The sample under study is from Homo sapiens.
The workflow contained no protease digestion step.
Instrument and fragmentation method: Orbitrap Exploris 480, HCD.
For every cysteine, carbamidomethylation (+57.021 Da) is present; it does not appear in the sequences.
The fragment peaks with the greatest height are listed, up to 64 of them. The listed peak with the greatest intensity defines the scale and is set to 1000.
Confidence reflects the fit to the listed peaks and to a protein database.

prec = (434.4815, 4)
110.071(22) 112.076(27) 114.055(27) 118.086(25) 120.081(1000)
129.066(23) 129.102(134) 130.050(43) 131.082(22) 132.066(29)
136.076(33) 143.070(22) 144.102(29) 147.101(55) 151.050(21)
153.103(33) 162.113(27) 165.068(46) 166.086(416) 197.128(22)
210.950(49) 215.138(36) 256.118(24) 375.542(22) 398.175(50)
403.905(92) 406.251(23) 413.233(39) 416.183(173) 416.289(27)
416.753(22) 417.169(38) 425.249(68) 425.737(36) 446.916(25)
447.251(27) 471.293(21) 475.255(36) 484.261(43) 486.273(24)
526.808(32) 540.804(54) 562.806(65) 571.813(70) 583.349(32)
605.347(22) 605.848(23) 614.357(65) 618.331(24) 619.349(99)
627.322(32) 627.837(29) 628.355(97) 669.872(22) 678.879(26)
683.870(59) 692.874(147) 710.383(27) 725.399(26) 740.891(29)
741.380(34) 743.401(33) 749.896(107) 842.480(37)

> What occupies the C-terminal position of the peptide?
Phenylalanine, i.e. F.

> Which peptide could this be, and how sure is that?
#1 ESIRKEVKGDLENAF (confidence 99%)

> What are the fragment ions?
120.081 = imm(F), 166.086 = y1, 413.233 = b7-NH3²⁺, 486.273 = b4, 562.806 = b10-H2O²⁺, 571.813 = b10²⁺, 614.357 = b5, 619.349 = b11-H2O²⁺, 628.355 = b11²⁺, 683.870 = b12-H2O²⁺, 692.874 = b12²⁺, 725.399 = b6-H2O, 740.891 = b13-H2O²⁺, 741.380 = b13-NH3²⁺, 743.401 = b6, 749.896 = b13²⁺, 842.480 = b7